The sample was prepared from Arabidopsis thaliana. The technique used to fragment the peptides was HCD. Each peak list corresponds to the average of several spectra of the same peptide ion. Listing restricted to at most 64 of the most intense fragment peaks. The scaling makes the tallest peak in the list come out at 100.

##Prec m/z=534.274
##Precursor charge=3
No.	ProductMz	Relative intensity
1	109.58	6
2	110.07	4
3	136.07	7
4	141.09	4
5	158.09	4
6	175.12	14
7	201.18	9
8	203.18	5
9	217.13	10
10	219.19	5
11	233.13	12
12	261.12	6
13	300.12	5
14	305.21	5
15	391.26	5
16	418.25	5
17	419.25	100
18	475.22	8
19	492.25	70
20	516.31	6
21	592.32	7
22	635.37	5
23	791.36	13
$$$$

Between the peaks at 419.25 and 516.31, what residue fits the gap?
The distance between the peaks is 97.06, which fits the residue mass of proline (P), 97.05.

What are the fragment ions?
175.12 → y1+
492.25 → y4+
791.36 → y7+
419.25 → b1+
516.31 → b2+
158.09 → y1-NH3+
475.22 → y4-NH3+
391.26 → a1+
635.37 → a3+
233.13 → internal PY-CO
261.12 → internal PY
300.12 → internal PSD
136.07 → imm Y
305.21 → intact tag

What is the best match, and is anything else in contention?
#1 (itraq8)-NPFFPSDPYGR [secure]

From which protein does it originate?
Glutathione S-transferase U20 (GSTU20, Q8L7C9), residues 82 to 92.

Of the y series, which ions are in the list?
y1, y4 and y7.

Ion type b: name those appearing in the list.
b1 and b2.